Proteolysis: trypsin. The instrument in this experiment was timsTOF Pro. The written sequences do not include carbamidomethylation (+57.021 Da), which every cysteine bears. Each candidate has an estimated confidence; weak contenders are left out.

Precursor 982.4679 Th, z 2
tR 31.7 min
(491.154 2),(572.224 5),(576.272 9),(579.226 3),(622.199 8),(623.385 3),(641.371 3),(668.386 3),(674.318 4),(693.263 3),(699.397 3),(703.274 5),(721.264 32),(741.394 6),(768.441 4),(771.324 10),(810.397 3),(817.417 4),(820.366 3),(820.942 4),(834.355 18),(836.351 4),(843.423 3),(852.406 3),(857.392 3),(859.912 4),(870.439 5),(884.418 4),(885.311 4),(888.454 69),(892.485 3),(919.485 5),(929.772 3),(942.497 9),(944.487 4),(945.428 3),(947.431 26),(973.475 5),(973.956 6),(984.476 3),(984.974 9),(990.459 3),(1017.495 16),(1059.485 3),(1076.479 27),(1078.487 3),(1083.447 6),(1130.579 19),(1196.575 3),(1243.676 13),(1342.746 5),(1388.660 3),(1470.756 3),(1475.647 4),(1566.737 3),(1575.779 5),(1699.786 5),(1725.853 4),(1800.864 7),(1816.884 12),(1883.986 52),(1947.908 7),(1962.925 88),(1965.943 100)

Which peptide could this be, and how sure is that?
SGDACMVILEPSKPMTVE
Chance of being right: 99%

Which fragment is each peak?
b5 491.154
y5 576.272
b6 622.199
b7 721.264
y14 2+ 817.417
b8 834.355
y8-H2O 870.439
y8 888.454
b9 947.431
prec-H2O 2+ 973.475
prec-NH3 2+ 973.956
y9 1017.495
b10 1076.479
y10 1130.579
y11 1243.676
y12 1342.746
b13 1388.660
b16-H2O 1699.786
b17 1816.884